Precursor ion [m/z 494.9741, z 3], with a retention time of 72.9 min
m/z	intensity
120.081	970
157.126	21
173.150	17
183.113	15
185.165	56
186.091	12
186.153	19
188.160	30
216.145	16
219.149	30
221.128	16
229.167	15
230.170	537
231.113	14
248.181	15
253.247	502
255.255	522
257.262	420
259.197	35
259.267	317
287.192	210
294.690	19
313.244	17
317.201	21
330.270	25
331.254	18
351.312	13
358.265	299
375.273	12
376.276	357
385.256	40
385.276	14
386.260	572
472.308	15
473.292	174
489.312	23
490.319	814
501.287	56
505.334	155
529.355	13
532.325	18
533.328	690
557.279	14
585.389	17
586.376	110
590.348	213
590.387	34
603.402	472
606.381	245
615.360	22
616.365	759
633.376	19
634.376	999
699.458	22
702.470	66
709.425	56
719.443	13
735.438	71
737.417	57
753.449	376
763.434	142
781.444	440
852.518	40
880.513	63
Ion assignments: y1 376.28; y2 490.32; y3 603.40; y4 702.47; b1 287.19; b2 386.26; b3 533.33; b4 634.38; b5 781.44; b6 880.51; y2-H2O 472.31; y2-NH3 473.29; y3-H2O 585.39; y3-NH3 586.38; y8-NH3^2 590.35; b4-H2O 616.37; b5-H2O 763.43; a1 259.20; a2 358.27; a3 505.33; a4 606.38; a5 753.45; a6 852.52; immonium F 120.08; intact tag 230.17
Call: (tmt)-GVFTFVLNK(tmt)
Estimated confidence: almost certain
Molecular formula: C66[13C]8H117N13[15N]2O16
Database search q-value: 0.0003
From protein: 60S acidic ribosomal protein P3 (KIW84_071542, A0A9D4ZW65)
Organism: Pisum sativum
Order not shown by the fragments: none

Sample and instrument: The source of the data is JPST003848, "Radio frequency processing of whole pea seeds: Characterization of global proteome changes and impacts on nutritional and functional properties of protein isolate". Origin (species): Lathyrus oleraceus subsp. oleraceus. Sample conditions: material: seed protein isolate. Proteins were digested with trypsin. Data acquired on Q Exactive.